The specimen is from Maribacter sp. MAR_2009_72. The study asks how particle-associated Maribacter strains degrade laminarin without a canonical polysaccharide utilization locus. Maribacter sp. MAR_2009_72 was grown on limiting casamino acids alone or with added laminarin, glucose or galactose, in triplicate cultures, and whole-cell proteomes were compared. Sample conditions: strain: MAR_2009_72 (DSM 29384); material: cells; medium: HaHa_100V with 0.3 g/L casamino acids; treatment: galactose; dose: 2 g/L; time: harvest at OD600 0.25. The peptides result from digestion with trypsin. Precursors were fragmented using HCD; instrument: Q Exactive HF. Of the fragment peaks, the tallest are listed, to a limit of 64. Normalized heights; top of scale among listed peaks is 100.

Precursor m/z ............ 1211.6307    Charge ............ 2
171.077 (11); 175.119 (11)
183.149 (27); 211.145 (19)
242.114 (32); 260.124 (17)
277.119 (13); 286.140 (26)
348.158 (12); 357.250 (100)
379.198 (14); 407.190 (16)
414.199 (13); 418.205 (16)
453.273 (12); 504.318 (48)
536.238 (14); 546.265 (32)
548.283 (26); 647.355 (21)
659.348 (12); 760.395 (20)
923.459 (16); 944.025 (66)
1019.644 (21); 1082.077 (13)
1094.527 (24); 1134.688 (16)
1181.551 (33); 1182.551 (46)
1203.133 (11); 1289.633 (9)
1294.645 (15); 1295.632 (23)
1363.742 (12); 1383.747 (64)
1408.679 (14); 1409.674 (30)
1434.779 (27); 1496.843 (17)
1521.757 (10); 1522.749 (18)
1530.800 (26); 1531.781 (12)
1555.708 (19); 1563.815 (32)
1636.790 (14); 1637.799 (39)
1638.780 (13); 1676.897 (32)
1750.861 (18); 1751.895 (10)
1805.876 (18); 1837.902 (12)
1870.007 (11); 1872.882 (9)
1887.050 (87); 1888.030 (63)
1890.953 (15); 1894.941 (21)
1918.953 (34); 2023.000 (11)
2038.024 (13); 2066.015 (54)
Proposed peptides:
#1 STAFEPILEANDDRFVIFPIK | fairly high, 90%
PTMs: none | Precursor error: -4.6 ppm | Backbone bonds with an ion: 11 of 20 | Residues the ladder does not order: S1-A3, P6-I7, N11-D13, R14-V16, P19-K21
Peak identities: 357.250 is y3 +PIK, 504.318 is y4 +F, 1019.644 is y8, 1363.742 is y11 +NDD, 1434.779 is y12 +A, 1563.815 is y13 +E, 1676.897 is y14 +L, 1887.050 is y16 +PI, 944.025 is y16^2, 1082.077 is y18^2 +FE, 260.124 is b3 +STA, 407.190 is b4 +F, 536.238 is b5 +E, 1805.876 is b16, 1918.953 is b17 +I, 2066.015 is b18 +F, 1870.007 is y16-NH3, 171.077 is b2-H2O, 242.114 is b3-H2O, 379.198 is a4, 1890.953 is a17, 2038.024 is a18, 1203.133 is prec-NH3^2, 183.149 is int(PI-CO), 211.145 is int(PI), 277.119 is int(FE), 348.158 is int(AFE), 453.273 is int(EPIL)